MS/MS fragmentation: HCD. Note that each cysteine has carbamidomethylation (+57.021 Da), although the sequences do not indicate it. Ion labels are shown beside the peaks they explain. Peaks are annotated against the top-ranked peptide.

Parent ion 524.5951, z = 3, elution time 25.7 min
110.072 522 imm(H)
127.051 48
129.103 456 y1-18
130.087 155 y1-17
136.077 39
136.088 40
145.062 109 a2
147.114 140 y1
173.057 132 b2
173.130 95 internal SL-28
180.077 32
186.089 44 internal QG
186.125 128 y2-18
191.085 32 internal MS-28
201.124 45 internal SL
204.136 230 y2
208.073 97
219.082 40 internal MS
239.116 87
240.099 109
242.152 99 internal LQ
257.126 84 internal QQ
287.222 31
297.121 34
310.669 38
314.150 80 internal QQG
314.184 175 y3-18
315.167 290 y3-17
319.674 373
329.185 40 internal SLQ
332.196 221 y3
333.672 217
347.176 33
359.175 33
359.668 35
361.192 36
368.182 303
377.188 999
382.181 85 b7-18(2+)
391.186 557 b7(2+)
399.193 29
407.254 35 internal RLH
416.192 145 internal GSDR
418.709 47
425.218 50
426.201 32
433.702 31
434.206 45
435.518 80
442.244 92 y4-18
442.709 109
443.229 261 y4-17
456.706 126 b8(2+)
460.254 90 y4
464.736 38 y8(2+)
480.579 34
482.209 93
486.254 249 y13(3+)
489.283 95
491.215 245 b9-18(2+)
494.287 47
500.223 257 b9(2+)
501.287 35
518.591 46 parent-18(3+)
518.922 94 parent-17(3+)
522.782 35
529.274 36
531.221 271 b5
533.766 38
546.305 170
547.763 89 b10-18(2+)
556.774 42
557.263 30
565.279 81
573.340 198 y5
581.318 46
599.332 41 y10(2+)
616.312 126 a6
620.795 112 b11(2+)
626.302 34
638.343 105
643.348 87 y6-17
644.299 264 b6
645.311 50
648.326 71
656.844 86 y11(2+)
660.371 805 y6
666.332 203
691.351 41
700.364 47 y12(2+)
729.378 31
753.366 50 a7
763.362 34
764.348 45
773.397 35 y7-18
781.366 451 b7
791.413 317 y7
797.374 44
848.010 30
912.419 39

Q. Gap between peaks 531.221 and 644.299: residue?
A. They sit 113.078 apart, and that matches leucine or isoleucine (L/I) (residue mass 113.084).

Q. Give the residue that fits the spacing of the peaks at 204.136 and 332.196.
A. The two peaks differ by 128.060; this matches glutamine (Q), residue mass 128.059.

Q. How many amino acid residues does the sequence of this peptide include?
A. 14 residues.

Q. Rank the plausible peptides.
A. DGSDRLHMSLQQGK (prob. 0.99)